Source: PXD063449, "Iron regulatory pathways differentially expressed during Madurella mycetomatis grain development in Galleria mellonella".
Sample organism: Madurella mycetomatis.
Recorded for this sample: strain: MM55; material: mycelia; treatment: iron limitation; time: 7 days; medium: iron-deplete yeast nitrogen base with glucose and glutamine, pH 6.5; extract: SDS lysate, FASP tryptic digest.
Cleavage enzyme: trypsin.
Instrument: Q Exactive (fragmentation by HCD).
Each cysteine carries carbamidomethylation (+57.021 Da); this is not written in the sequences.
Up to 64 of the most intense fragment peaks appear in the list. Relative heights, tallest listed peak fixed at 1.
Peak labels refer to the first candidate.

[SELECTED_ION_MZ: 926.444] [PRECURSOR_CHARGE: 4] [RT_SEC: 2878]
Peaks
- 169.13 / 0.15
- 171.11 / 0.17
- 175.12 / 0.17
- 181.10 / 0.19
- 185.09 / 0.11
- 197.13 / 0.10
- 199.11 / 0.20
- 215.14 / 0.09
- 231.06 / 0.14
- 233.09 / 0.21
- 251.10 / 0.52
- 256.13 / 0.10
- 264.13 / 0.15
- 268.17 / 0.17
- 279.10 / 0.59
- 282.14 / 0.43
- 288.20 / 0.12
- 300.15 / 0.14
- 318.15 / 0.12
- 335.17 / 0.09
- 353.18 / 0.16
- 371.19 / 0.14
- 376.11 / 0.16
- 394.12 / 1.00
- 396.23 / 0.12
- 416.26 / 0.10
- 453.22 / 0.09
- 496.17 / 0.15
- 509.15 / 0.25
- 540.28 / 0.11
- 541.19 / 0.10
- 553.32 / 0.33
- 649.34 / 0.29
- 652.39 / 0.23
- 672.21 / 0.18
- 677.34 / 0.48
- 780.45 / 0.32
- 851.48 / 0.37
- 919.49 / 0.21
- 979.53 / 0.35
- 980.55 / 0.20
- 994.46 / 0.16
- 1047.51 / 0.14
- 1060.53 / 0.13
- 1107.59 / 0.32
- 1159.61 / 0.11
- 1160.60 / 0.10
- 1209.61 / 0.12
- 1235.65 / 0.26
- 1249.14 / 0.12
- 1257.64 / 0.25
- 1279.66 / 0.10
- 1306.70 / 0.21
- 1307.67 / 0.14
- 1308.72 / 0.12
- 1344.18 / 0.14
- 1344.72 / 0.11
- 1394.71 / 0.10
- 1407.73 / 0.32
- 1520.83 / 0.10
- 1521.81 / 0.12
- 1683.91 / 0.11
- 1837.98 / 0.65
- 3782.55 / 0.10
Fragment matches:
175.12  y1
288.20  y2
416.26  y3
553.32  y4
652.39  y5
780.45  y6
851.48  y7
1107.59  y9
1235.65  y10
1306.70  y11
1407.73  y12
1520.83  y13
1837.98  y16
919.49  y16^2
1257.64  y23^2
279.10  b2
394.12  b3
672.21  b5
1249.14  y23-NH3^2
376.11  b3-H2O
251.10  a2
169.13  int. PV-CO
171.11  int. VA
181.10  int. PT-H2O
197.13  int. PV
199.11  int. PT
215.14  int. LT
231.06  int. DD
268.17  int. APV
282.14  int. PTT-H2O
300.15  int. PTT
318.15  int. PGY
371.19  int. PTTA
396.23  int. PVAQ
509.15  int. DDYD
540.28  int. PVAQSG
541.19  int. DYDF
Putative peptide: YDDYDFPTTAPVAQSGHPGYLTAQQQAQVHQLR [confident, 99%]
Modifications: none; Molecular formula: C164H240N46O53; Monoisotopic mass: 3701.7499 Da; Matched intensity: 69%; Protein: Sec14 cytosolic factor (MMYC01_205743, A0A175W225); Residues: 15-47; Residues whose order the peaks leave open: Y1-D2, Y4-D5, F6-A10, P11-H17, P18-Y20